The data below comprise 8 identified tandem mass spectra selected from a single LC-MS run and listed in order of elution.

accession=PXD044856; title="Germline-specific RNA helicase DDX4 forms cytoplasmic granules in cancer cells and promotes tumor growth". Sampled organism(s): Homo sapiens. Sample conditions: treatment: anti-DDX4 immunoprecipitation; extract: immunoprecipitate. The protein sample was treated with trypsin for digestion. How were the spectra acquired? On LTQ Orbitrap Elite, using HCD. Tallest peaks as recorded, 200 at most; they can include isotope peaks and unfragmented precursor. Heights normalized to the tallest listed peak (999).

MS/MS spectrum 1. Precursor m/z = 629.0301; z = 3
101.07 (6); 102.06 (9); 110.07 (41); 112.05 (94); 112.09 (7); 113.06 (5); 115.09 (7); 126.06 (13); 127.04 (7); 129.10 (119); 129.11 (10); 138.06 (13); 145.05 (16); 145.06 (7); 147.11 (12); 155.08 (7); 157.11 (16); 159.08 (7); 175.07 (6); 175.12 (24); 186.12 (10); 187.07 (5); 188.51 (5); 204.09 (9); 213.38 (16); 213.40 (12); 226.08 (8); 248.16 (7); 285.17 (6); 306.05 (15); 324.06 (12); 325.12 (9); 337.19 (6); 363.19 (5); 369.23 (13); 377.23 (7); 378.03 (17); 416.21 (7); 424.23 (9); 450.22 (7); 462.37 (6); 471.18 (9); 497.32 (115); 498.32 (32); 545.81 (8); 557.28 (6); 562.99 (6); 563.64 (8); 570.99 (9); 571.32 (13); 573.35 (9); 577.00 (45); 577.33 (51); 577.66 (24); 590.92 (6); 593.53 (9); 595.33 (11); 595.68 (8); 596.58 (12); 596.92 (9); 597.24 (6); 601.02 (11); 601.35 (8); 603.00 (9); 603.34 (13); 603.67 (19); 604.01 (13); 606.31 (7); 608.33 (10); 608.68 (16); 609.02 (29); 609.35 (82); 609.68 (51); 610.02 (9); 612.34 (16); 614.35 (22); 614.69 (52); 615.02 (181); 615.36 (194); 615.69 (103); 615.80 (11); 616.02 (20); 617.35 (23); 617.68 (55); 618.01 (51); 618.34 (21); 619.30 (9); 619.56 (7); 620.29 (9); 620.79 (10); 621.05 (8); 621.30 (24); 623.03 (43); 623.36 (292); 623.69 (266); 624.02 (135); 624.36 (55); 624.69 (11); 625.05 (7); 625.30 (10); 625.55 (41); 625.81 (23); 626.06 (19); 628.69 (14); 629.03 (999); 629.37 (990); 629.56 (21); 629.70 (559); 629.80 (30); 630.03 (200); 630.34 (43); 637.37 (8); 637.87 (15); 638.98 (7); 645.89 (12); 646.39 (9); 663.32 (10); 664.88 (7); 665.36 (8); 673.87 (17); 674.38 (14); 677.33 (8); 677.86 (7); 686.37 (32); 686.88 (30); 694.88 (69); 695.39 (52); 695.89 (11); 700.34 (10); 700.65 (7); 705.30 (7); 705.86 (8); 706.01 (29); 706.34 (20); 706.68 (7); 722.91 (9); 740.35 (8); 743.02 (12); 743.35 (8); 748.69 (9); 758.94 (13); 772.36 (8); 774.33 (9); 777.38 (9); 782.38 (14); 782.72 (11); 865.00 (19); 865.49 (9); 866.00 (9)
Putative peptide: RQRPTRPPRQDKPPR 99%
Peak labels:
y1	175.12
y3	369.23
y4	497.32
y5	612.34
y9++	545.81
y12++	722.91
y14++	865.00
y14+++	577.00
b2	285.17
b9++	573.35
b10++	637.37
b11++	694.88
b12++	758.94
y1-H2O	157.11
b11-NH3++	686.37
a1	129.11
prec-H2O+++	623.03
prec-NH3+++	623.36
prec+++	629.03
Imm-Q	101.07
Imm-R-NH3	112.09
y4 iso1	498.32
y14+++ iso1	577.33
prec-NH3+++ iso1	623.69
prec-NH3+++ iso2	624.02
prec-NH3+++ iso3	624.36
prec+++ iso1	629.37
prec+++ iso2	629.70
prec+++ iso3	630.03
b11-NH3++ iso1	686.88
y14++ iso1	865.49
y14++ iso2	866.00

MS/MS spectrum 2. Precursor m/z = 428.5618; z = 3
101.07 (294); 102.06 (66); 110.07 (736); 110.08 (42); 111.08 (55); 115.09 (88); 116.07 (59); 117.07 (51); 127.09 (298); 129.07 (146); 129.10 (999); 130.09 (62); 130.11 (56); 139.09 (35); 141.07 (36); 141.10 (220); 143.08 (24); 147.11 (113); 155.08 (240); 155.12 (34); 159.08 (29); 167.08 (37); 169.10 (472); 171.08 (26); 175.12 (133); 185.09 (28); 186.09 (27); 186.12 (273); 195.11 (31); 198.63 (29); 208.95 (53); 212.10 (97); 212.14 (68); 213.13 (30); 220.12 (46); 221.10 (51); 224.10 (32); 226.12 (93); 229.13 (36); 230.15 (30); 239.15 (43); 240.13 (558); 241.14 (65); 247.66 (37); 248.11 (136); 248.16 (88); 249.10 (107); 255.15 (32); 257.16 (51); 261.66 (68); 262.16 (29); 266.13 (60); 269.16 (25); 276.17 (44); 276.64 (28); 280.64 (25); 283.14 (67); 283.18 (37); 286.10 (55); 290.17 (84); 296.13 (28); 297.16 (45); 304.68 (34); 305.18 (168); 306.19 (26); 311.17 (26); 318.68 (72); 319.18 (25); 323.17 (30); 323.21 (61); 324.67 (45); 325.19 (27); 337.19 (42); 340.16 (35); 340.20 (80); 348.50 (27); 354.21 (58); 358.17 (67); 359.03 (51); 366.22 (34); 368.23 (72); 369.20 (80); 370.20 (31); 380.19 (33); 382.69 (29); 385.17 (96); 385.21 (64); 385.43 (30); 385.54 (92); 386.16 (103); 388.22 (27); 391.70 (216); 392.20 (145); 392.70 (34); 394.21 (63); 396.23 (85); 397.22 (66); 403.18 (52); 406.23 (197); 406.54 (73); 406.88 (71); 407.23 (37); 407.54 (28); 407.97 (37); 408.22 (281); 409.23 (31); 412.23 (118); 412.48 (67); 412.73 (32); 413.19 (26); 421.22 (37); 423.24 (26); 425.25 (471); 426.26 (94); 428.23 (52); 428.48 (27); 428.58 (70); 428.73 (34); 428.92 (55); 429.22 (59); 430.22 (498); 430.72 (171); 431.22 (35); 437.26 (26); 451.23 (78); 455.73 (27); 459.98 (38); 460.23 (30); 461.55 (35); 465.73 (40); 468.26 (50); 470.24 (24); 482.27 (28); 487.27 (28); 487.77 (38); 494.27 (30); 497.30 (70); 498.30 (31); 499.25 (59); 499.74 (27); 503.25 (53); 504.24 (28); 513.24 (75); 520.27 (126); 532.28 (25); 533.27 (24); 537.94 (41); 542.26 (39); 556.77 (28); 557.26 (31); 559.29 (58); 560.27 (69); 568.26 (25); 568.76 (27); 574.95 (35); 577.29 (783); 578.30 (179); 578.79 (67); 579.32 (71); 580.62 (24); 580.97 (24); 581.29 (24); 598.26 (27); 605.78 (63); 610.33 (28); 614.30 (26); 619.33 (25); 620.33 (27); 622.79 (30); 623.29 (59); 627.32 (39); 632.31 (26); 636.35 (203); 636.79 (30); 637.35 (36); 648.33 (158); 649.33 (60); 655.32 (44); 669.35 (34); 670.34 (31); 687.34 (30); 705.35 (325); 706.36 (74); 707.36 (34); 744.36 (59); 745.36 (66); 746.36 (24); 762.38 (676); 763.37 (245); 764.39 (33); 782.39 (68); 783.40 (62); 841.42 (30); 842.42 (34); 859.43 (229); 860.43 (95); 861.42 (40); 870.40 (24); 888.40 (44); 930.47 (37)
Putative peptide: GKPAAPGGAGNTGTK 99%
Peak labels:
y1	147.11
y2	248.16
y3	305.18
y4	406.23
y5	520.27
y6	577.29
y7	648.33
y7++	324.67
y8	705.35
y9	762.38
y10	859.43
y10++	430.22
y11	930.47
y11++	465.73
b2	186.12
b3	283.18
b4	354.21
b5	425.25
b5++	213.13
b6++	261.66
b7++	290.17
b8	636.35
b8++	318.68
y1-H2O	129.10
y1-NH3	130.09
y2-H2O	230.15
y2-NH3++	116.07
y4-H2O	388.22
y5-NH3	503.25
y6-H2O	559.29
y6-NH3	560.27
y6-NH3++	280.64
y8-H2O	687.34
y9-H2O	744.36
y10-H2O	841.42
y10-H2O++	421.22
b2-NH3	169.10
b4-NH3	337.19
b5-NH3	408.22
b8-NH3	619.33
b11-NH3	861.42
GA-CO internal	101.07
AA-CO internal	115.09
PG-CO internal	127.09
GA internal	129.07
TG-H2O internal	141.07
AA internal	143.08
PG internal	155.08
TG internal	159.08
GGA internal	186.09
PGG internal	212.10
APG internal	226.12
PAA internal	240.13
APGG internal	283.14
AAPG internal	297.16
KPAA internal	368.23
PAAPG internal	394.21
PAAPGG internal	451.23
y1-H2O iso1	130.11
PAA internal iso1	241.14
b6++ iso1	262.16
y3 iso1	306.19
b8++ iso1	319.18
y4 iso1	407.23
b5-NH3 iso1	409.23
b5 iso1	426.26
y10++ iso1	430.72
y6 iso1	578.30
b8 iso1	637.35
y7 iso1	649.33
y8 iso1	706.36
y8 iso2	707.36
y9 iso1	763.37
y9 iso2	764.39
y10 iso1	860.43

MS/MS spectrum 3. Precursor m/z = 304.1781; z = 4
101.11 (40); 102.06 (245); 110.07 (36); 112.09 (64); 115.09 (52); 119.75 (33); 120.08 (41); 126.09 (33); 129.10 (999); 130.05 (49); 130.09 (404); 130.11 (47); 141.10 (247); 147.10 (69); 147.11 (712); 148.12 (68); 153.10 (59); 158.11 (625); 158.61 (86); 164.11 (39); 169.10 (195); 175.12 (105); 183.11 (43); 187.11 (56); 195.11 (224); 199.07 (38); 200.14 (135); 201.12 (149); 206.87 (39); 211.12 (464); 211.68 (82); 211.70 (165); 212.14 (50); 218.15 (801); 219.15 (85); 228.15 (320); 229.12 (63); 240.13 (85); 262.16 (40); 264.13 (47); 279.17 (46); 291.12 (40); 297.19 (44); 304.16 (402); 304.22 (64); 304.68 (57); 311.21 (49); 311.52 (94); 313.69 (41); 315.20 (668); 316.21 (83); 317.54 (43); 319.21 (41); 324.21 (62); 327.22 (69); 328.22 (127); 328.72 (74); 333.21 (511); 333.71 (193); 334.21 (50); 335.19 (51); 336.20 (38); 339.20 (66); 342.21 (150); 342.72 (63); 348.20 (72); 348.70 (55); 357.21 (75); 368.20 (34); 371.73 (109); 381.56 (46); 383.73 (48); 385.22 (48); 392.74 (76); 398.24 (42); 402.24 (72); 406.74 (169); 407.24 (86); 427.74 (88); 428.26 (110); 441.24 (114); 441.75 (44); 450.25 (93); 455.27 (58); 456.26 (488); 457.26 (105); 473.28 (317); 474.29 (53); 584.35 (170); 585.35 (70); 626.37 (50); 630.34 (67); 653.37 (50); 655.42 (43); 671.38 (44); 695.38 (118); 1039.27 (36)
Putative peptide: ARVEKVESPAK 99%
Peak labels:
y1	147.11
y2	218.15
y3	315.20
y3++	158.11
y4	402.24
y6	630.34
y10+++	381.56
b2	228.15
b3	327.22
b4	456.26
b5	584.35
b6++	342.21
b7++	406.74
b8++	450.25
y1-H2O	129.10
y1-NH3	130.09
y2-H2O	200.14
y2-NH3	201.12
y3-H2O	297.19
b2-NH3	211.12
b6-H2O++	333.21
b8-H2O++	441.24
a4	428.26
PA-CO internal	141.10
PA internal	169.10
VE internal	229.12
VEK-H2O internal	339.20
VEK internal	357.21
RVE internal	385.22
Imm-K	101.11
Imm-E	102.06
Imm-R-NH3	112.09
y1-H2O iso1	130.11
y1 iso1	148.12
y3++ iso1	158.61
y2 iso1	219.15
y3 iso1	316.21
b6-H2O++ iso1	333.71
b6++ iso1	342.72
b7++ iso1	407.24
b8-H2O++ iso1	441.75
b4 iso1	457.26
b5 iso1	585.35

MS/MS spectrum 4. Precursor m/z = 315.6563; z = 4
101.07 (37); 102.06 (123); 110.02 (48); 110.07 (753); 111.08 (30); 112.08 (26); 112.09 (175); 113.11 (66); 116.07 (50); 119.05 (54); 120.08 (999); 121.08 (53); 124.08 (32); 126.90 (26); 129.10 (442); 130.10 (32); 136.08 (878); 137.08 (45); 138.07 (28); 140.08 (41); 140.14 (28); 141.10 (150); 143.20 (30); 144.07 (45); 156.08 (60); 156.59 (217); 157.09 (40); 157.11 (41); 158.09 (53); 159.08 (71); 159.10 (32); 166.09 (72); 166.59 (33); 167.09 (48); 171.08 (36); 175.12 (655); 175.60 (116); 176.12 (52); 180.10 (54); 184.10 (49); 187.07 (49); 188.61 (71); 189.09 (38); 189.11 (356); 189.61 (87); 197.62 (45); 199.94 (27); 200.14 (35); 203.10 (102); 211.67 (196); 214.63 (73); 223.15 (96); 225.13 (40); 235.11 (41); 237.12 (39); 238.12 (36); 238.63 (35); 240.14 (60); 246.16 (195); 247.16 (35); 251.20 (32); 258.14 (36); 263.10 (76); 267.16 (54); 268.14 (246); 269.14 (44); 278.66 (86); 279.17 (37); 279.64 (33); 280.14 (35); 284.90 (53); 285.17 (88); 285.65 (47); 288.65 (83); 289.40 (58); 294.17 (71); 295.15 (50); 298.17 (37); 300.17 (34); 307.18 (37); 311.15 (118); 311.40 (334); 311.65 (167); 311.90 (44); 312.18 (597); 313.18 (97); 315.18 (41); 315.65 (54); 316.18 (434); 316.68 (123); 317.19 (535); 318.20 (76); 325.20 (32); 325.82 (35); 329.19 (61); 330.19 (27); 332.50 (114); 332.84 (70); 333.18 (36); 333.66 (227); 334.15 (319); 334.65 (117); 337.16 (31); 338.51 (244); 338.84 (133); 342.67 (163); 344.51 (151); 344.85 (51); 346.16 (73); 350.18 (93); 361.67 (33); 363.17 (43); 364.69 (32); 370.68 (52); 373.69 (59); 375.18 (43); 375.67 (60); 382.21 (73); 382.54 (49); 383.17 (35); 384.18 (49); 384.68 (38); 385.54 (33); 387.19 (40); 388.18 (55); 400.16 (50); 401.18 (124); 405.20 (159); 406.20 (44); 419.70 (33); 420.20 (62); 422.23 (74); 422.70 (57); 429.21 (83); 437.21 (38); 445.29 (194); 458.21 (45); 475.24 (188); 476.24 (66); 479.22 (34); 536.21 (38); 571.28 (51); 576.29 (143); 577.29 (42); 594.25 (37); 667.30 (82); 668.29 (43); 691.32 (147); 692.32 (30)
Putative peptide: QRHFDTYHR 99%
Peak labels:
y1	175.12
y2	312.18
y2++	156.59
y3	475.24
y4	576.29
y4++	288.65
y5	691.32
y5++	346.16
y6++	419.70
y7+++	325.82
b2	285.17
b3	422.23
b5++	342.67
y1-H2O	157.11
y1-NH3	158.09
y2-H2O	294.17
y2-NH3	295.15
y4-H2O++	279.64
y5-H2O++	337.16
y7-H2O++	479.22
b2-H2O	267.16
b2-NH3	268.14
b3-NH3	405.20
b3-NH3++	203.10
b5-NH3	667.30
b5-H2O++	333.66
b5-NH3++	334.15
b6-H2O++	384.18
a1	101.07
prec-H2O++++	311.15
prec-NH3++++	311.40
prec++++	315.65
FD-CO internal	235.11
FD internal	263.10
HFD internal	400.16
Imm-H	110.07
Imm-R-NH3	112.09
Imm-F	120.08
Imm-Y	136.08
Imm-H iso1	111.08
Imm-F iso1	121.08
Imm-Y iso1	137.08
y2++ iso1	157.09
y1 iso1	176.12
b2-NH3 iso1	269.14
prec-NH3++++ iso1	311.65
prec-NH3++++ iso2	311.90
y2 iso1	313.18
b5-NH3++ iso1	334.65
b6-H2O++ iso1	384.68
b3-NH3 iso1	406.20
y3 iso1	476.24
y4 iso1	577.29
b5-NH3 iso1	668.29
y5 iso1	692.32

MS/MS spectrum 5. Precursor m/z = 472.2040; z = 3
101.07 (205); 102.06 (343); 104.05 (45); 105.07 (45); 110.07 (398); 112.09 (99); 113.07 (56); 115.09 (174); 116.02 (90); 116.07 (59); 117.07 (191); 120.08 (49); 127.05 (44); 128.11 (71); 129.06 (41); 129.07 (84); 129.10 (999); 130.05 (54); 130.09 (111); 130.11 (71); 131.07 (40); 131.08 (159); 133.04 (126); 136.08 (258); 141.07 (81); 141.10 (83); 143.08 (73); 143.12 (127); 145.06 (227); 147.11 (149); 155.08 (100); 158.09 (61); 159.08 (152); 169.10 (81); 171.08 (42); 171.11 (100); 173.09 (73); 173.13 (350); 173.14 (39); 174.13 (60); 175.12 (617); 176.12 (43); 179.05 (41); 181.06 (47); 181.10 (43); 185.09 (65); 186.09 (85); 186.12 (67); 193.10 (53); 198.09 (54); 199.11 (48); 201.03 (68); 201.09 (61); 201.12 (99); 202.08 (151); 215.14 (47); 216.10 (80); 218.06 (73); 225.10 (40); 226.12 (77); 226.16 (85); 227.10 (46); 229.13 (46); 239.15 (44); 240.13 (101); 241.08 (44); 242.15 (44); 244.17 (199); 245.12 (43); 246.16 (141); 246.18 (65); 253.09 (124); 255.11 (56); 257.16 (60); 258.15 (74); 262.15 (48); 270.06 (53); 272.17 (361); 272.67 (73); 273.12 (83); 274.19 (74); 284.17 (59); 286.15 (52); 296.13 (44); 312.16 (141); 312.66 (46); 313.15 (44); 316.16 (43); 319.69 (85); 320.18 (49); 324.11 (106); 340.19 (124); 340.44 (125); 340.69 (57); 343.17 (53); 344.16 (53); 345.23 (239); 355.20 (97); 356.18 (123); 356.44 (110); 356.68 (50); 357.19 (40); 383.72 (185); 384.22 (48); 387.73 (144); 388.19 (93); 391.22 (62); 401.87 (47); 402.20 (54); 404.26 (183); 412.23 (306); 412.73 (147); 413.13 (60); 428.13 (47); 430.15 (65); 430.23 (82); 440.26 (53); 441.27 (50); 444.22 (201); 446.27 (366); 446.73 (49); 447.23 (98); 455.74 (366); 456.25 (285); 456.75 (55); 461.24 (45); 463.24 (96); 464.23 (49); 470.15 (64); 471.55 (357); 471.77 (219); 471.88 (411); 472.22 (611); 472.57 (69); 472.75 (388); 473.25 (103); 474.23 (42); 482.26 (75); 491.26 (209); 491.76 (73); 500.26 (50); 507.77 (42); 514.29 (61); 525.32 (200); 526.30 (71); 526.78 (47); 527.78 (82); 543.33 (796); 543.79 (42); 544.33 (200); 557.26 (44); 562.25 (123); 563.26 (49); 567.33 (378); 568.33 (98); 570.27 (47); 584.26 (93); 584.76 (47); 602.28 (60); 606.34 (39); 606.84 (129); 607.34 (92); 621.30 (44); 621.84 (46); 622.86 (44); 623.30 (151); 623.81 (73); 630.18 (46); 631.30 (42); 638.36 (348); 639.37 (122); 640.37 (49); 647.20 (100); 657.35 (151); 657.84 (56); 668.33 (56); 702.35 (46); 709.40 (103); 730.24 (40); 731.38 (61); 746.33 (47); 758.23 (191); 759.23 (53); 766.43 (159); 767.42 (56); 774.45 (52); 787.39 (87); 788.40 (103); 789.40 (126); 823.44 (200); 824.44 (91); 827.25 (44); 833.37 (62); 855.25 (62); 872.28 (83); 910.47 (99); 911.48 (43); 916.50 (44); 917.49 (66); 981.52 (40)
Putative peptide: GC(cam)DHC(cam)QNPTAVR 99%
Peak labels:
y1	175.12
y2	274.19
y3	345.23
y4	446.27
y5	543.33
y5++	272.17
b2	218.06
b4	470.15
b5	630.18
b6	758.23
b7	872.28
y1-NH3	158.09
y2-NH3	257.16
y5-H2O	525.32
y5-NH3	526.30
y8-H2O++	464.23
b7-NH3	855.25
b7-NH3++	428.13
NPT internal	313.15
C(cam)DH internal	413.13
Imm-Q	101.07
Imm-H	110.07
Imm-R-NH3	112.09
Imm-C(cam)	133.04
y1 iso1	176.12
y5++ iso1	272.67
y5 iso1	544.33
b6 iso1	759.23

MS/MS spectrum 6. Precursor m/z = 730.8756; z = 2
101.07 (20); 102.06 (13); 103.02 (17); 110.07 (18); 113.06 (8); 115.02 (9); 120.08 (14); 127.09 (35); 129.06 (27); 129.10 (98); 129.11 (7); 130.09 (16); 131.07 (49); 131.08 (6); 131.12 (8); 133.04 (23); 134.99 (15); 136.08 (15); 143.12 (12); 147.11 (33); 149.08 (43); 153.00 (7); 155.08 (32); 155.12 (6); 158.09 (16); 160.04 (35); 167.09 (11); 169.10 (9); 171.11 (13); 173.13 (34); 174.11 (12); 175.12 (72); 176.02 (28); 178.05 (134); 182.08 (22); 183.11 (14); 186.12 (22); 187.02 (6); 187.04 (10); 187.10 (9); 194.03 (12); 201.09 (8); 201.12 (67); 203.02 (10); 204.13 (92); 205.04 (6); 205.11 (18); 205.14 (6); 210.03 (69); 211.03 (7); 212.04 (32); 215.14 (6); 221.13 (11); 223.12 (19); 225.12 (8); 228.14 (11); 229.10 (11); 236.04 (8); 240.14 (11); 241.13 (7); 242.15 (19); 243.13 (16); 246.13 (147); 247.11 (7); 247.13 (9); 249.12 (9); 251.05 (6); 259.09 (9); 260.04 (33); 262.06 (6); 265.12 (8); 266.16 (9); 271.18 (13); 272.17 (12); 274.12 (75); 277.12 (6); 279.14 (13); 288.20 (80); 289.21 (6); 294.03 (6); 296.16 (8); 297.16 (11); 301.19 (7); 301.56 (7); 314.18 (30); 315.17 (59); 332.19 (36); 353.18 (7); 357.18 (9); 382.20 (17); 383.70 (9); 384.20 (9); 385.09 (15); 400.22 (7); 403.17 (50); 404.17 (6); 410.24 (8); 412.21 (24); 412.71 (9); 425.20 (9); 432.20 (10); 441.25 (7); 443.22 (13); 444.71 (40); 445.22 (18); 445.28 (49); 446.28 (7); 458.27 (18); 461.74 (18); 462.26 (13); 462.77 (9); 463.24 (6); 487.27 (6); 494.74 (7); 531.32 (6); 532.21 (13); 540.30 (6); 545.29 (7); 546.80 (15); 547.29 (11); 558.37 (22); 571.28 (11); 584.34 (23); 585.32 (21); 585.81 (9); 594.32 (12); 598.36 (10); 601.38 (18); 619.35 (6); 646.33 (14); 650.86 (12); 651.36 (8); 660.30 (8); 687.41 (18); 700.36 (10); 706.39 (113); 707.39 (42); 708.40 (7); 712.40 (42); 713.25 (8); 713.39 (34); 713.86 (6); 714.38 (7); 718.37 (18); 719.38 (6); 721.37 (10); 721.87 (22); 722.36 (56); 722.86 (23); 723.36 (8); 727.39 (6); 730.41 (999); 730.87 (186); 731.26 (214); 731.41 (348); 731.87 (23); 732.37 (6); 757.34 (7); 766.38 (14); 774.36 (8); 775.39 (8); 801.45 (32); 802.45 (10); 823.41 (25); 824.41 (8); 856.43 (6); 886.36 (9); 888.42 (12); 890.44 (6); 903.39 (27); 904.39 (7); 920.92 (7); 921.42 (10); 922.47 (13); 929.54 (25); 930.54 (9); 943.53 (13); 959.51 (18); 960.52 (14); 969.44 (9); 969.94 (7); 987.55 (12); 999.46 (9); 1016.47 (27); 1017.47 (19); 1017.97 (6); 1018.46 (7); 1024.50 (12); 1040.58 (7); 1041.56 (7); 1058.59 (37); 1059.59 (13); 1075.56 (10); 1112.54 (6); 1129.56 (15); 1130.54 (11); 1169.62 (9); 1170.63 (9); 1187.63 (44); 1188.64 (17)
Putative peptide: C(cam)LEEKNEILQGK 99%
Peak labels:
y1	147.11
y2	204.13
y3	332.19
y4	445.28
y5	558.37
y6	687.41
y7	801.45
y8	929.54
y9	1058.59
y10	1187.63
y10++	594.32
y11++	650.86
b2	274.12
b3	403.17
b4	532.21
b5	660.30
b7	903.39
b8	1016.47
b9	1129.56
y1-H2O	129.10
y1-NH3	130.09
y2-H2O	186.12
y3-H2O	314.18
y3-NH3	315.17
y9-H2O	1040.58
y9-NH3	1041.56
y10-H2O	1169.62
y10-NH3++	585.81
b7-NH3	886.36
b8-NH3	999.46
b9-NH3	1112.54
a1	133.04
a2	246.13
prec-H2O++	721.87
prec-NH3++	722.36
prec++	730.87
NEI internal	357.18
Imm-Q	101.07
Imm-E	102.06
y2 iso1	205.14
a2 iso1	247.13
b3 iso1	404.17
y4 iso1	446.28
y11++ iso1	651.36
prec-NH3++ iso1	722.86
y7 iso1	802.45
b7 iso1	904.39
b8 iso1	1017.47
y9 iso1	1059.59
y10-H2O iso1	1170.63
y10 iso1	1188.64

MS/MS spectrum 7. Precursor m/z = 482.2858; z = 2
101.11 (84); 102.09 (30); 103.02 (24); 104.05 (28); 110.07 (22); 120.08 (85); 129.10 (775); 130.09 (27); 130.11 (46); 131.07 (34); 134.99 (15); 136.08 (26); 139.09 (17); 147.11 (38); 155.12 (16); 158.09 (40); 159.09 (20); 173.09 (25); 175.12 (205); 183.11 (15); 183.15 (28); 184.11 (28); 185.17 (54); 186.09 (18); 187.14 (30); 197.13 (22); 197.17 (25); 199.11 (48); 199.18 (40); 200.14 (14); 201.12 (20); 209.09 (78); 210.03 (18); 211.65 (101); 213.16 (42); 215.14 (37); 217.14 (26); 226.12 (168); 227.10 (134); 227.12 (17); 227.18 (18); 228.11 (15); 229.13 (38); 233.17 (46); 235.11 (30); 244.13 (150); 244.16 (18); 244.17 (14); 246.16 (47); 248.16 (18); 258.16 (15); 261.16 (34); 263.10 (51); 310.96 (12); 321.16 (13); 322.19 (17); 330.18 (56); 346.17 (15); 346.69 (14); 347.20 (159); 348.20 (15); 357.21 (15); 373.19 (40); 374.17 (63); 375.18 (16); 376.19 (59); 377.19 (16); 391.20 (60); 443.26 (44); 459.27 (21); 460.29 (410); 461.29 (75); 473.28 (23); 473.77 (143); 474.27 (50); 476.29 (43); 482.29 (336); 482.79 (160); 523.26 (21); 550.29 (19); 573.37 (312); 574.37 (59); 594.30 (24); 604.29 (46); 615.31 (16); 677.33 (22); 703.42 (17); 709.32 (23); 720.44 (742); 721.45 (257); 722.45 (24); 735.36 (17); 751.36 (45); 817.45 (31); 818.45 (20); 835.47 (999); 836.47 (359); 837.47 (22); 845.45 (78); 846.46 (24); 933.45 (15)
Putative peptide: KDIFKANK 99%
Peak labels:
y1	147.11
y2	261.16
y4	460.29
y6	720.44
y7	835.47
b2	244.13
b3	357.21
b6	703.42
b7	817.45
y1-H2O	129.10
y1-NH3	130.09
y4-NH3	443.26
b2-H2O	226.12
b2-NH3	227.10
a1	101.11
prec-H2O++	473.28
prec-NH3++	473.77
prec++	482.29
AN-CO internal	158.09
AN internal	186.09
KA internal	200.14
DIF internal	376.19
Imm-F	120.08
y1-H2O iso1	130.11
b2-H2O iso1	227.12
b2-NH3 iso1	228.11
DIF internal iso1	377.19
y4 iso1	461.29
prec-NH3++ iso1	474.27
prec++ iso1	482.79
y6 iso1	721.45
y6 iso2	722.45
y7 iso1	836.47
y7 iso2	837.47

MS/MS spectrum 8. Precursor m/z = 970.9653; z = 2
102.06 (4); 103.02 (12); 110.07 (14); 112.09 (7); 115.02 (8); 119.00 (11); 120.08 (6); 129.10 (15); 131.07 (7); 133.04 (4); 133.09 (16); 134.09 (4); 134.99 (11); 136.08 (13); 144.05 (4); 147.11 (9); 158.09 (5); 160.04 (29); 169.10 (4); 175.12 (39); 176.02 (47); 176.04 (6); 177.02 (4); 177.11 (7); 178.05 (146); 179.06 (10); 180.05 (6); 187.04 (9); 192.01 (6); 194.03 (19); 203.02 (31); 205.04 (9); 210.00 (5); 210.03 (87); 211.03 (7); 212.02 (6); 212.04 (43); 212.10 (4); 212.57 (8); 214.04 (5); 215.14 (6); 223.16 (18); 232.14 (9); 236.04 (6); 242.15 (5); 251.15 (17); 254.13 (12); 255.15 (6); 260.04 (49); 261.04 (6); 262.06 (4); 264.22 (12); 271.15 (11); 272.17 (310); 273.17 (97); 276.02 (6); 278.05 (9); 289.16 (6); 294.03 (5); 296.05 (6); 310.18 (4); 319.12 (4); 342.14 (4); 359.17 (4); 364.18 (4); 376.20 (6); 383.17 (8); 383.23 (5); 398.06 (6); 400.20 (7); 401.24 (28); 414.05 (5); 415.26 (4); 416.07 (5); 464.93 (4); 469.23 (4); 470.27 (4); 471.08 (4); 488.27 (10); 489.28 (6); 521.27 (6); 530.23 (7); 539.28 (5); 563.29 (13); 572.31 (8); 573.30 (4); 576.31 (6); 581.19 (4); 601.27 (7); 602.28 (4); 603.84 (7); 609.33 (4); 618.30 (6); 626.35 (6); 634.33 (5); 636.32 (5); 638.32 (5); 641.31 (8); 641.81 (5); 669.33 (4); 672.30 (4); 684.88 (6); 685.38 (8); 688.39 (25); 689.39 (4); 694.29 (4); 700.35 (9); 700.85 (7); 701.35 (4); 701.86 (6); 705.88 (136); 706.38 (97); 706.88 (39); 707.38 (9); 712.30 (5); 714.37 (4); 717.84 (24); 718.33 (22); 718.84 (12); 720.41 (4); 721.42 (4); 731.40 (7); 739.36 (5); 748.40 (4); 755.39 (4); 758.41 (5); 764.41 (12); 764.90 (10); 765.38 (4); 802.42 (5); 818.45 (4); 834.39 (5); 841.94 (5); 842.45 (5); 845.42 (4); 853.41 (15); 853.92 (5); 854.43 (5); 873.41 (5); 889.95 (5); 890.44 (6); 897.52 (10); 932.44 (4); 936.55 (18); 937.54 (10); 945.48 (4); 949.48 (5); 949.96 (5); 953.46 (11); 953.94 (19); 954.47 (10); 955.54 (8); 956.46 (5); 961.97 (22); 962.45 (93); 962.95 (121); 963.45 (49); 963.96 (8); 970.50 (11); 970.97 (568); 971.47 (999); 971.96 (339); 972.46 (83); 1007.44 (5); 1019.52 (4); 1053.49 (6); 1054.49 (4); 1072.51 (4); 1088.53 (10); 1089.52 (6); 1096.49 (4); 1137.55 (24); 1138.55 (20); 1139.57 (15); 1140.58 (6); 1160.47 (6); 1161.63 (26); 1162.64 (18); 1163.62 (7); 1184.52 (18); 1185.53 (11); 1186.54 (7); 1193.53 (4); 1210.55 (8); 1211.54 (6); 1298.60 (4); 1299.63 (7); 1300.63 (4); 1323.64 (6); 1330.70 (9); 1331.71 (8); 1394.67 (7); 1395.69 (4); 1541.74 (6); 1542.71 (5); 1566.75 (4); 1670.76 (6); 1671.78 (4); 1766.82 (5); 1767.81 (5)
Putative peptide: NREFALNNENYSLSNR 99%
Peak labels:
y1	175.12
y2	289.16
y3	376.20
y5	576.31
y6	739.36
y7	853.41
y9	1096.49
y10	1210.55
y11	1323.64
y12	1394.67
y13	1541.74
y14	1670.76
b2	271.15
b3	400.20
b5	618.30
b6	731.40
b7	845.42
b9	1088.53
b15	1766.82
y1-NH3	158.09
y3-NH3	359.17
y10-NH3	1193.53
b2-NH3	254.13
b3-NH3	383.17
b4-NH3	530.23
b5-NH3	601.27
b6-NH3	714.37
b12-H2O++	717.84
prec-H2O++	961.97
prec-NH3++	962.45
prec++	970.97
Imm-E	102.06
Imm-R-NH3	112.09
Imm-F	120.08
Imm-Y	136.08
b5-NH3 iso1	602.28
b12-H2O++ iso1	718.33
b12-H2O++ iso2	718.84
prec-NH3++ iso1	962.95
prec-NH3++ iso2	963.45
prec++ iso1	971.47